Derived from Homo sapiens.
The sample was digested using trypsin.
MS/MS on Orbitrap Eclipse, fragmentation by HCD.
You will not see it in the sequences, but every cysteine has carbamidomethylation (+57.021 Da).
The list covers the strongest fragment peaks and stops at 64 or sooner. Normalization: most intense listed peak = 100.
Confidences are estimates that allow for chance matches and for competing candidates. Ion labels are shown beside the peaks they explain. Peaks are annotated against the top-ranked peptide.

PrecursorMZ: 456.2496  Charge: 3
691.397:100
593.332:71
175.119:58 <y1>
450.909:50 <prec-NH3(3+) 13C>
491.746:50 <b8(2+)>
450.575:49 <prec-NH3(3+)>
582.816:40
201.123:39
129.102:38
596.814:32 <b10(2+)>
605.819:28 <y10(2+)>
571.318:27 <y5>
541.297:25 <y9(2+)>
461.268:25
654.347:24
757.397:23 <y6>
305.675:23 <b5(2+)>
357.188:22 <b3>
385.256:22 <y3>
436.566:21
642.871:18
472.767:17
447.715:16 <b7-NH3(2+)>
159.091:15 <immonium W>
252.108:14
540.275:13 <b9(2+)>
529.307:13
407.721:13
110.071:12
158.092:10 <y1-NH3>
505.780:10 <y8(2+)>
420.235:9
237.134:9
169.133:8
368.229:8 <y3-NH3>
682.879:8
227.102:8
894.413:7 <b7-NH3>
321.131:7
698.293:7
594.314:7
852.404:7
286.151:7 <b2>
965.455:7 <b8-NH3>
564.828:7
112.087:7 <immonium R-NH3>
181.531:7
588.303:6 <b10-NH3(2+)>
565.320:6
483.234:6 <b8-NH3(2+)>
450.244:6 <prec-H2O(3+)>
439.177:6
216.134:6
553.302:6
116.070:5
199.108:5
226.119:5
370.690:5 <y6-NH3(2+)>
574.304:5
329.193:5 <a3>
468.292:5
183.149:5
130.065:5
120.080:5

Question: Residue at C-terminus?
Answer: R = arginine.

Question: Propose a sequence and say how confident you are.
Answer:
  REAPRWDAPLR: 99%

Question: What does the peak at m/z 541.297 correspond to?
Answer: m/z 541.297 is identified as y9(2+), representing the last 9 residues (APRWDAPLR), charge 2+.

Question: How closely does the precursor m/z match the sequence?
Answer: theoretical_mz=456.2495; error=+0.3 ppm.